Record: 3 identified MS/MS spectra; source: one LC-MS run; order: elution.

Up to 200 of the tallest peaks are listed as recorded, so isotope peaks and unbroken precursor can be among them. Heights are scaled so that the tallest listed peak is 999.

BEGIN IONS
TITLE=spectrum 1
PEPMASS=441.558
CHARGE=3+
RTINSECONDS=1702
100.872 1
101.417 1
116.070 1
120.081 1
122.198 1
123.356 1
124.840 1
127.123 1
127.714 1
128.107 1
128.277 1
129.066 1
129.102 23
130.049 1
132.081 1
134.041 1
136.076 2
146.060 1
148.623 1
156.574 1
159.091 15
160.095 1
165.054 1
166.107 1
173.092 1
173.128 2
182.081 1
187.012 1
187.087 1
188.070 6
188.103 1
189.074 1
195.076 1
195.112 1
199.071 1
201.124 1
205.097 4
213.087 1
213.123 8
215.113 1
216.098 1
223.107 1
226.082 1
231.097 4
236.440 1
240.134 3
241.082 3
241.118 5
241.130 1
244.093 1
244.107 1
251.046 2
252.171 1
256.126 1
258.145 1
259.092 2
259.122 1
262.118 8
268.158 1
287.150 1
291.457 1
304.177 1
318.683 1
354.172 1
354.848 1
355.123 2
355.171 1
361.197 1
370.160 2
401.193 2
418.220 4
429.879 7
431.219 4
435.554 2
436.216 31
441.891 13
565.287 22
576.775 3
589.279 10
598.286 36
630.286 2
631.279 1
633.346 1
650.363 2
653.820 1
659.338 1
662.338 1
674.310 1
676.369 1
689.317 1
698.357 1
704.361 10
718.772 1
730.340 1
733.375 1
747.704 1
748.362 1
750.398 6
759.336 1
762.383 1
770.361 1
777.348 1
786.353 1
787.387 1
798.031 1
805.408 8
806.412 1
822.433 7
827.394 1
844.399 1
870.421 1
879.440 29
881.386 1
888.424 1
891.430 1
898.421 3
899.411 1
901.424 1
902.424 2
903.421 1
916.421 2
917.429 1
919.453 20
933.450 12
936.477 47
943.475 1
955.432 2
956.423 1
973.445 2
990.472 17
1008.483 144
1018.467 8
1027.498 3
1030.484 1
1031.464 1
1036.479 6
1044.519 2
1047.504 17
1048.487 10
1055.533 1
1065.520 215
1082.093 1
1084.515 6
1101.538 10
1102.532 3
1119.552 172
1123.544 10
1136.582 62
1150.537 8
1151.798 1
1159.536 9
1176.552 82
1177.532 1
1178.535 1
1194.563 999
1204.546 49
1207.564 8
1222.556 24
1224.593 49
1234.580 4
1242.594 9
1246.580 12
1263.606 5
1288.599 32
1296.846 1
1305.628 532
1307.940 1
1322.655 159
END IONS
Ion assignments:
- y9, 1194.563
- y8, 1065.520
- precursor, 1322.655
- y9-H2O, 1176.552
- y7, 936.477
- y4, 565.287
- y7-NH3, 919.453
- y8-H2O, 1047.504
- immonium W, 159.091
- y8-NH3, 1048.487
- b9-NH3, 1101.538
- y5-NH3, 704.361
- y9-NH3²⁺, 589.279
- y6-NH3, 805.408
- y2, 262.118
- y6, 822.433
- b2-NH3, 241.118
- EE-CO internal, 231.097
- y1, 205.097
- y3, 418.220
- b9-NH3+i, 1102.532
- b2-H2O, 240.134
- EE-H2O internal, 241.082
- b8-NH3, 1044.519
- y3-NH3, 401.193
- b3-NH3, 370.160
- precursor-H2O³⁺, 435.554
- EE internal, 259.092
- y5²⁺, 361.197
- immonium F, 120.081
- y9-NH3, 1177.532
- y2-H2O, 244.107
- NT internal, 216.098
- b7-NH3, 888.424
- y9-NH3+i, 1178.535
- b2, 258.145
- EN-H2O internal, 226.082
- EN internal, 244.093
- RF internal, 304.177
- NT-CO internal, 188.103
- y1-H2O, 187.087
- y6-NH3+i, 806.412
- immonium W+i, 160.095
Peptide call: KEENTRFRGW - 0.90
Probable co-eluting peptide: VTDRSDARLQY, charge 3, m/z 441.89; its peaks: y1 182.081, b2 201.124, y5 650.363, b6 674.310, y9 1123.544, y10 1224.593

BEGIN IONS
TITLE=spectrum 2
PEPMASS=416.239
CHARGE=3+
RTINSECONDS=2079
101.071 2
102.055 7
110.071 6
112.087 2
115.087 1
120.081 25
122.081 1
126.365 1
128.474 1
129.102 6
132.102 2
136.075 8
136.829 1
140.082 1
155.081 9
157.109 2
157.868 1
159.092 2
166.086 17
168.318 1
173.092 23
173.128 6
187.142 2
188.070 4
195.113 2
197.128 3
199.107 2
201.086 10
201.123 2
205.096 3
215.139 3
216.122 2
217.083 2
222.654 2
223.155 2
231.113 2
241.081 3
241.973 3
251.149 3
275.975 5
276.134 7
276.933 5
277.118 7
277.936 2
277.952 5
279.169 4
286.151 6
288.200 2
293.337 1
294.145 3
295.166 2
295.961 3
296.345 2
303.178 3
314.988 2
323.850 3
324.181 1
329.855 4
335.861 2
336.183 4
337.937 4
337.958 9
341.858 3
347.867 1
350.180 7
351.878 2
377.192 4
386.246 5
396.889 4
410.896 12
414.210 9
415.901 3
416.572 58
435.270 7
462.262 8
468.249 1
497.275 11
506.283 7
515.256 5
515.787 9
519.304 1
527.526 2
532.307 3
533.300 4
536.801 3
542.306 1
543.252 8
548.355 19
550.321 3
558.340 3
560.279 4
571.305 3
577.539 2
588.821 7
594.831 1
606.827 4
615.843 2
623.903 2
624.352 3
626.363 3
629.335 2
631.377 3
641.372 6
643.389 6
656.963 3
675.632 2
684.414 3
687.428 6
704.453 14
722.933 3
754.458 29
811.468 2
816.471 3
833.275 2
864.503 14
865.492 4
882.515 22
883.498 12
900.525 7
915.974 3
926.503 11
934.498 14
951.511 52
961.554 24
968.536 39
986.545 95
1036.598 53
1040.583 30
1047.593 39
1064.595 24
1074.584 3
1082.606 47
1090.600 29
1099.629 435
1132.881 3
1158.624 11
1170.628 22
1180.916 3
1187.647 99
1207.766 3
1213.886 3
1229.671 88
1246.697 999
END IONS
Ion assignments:
- precursor, 1246.697
- b7-NH3, 951.511
- b7, 968.536
- y8, 1090.600
- immonium F, 120.081
- y7, 961.554
- b8-NH3, 1064.595
- y4, 548.355
- y1, 166.086
- y5, 704.453
- b3, 414.210
- b4, 543.252
- b5²⁺, 350.180
- y3, 435.270
- immonium E, 102.055
- y5-NH3, 687.428
- b2, 286.151
- a4, 515.256
- y2, 279.169
- y6-NH3, 816.471
- b8-H2O²⁺, 532.307
- y8-H2O²⁺, 536.801
- immonium R-NH3, 112.087
- immonium Q, 101.071
Peptide call: REQERIRLF - 0.90

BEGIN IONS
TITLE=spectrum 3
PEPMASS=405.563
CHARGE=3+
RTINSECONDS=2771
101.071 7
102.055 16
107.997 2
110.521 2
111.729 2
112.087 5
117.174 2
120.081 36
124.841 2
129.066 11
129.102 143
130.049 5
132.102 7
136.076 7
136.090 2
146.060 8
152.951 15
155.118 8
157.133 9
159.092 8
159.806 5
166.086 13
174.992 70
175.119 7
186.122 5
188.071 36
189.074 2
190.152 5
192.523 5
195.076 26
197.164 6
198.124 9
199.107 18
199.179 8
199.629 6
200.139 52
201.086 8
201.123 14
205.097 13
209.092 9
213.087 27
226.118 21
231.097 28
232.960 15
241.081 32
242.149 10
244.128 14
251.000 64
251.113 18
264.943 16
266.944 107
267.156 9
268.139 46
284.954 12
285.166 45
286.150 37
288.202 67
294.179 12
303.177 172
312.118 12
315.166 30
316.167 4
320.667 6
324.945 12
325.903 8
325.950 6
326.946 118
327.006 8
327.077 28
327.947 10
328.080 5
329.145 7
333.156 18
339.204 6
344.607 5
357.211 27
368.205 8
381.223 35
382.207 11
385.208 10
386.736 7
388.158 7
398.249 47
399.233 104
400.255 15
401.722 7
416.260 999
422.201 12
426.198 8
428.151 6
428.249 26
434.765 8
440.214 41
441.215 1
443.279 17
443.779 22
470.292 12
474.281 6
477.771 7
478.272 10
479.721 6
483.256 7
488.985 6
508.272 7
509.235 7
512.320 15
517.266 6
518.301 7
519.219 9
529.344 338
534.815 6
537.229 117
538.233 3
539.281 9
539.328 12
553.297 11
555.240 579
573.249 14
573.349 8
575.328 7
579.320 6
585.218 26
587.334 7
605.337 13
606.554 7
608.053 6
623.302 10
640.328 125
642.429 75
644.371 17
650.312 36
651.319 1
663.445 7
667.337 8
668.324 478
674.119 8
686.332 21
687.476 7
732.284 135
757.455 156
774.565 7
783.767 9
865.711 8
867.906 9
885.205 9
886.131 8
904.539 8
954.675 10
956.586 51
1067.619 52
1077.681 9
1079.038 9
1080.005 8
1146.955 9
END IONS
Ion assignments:
- y3, 416.260
- b5-H2O, 555.240
- b6-H2O, 668.324
- y4, 529.344
- y6, 757.455
- y3-NH3, 399.233
- y5, 642.429
- y2, 288.202
- AK internal, 200.139
- y9-H2O, 1067.619
- y8, 956.586
- y3-H2O, 398.249
- QR internal, 285.166
- b4-H2O, 440.214
- b2-H2O, 241.081
- AKD internal, 315.166
- a2, 231.097
- KDL internal, 357.211
- AKDL internal, 428.249
- b6, 686.332
- y7²⁺, 443.279
- a1, 102.055
- y4-NH3, 512.320
- b5, 573.249
- KD internal, 244.128
- b3-H2O, 312.118
- IQ internal, 242.149
- y7-NH3²⁺, 434.765
- EA internal, 201.086
- y1, 132.102
- immonium Q, 101.071
- immonium R-NH3, 112.087
- AKD internal+i, 316.167
- y2-NH3²⁺, 136.090
- b4-H2O+i, 441.215
Peptide call: EEAKDLIQRL - 0.99

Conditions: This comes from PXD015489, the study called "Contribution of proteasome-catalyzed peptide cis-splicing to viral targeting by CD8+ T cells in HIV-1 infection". organism=Homo sapiens. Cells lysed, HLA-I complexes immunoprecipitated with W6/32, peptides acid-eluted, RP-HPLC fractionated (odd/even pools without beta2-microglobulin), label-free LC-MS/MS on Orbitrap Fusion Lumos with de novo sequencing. Protease digestion: not performed. Which instrument? Orbitrap Fusion Lumos.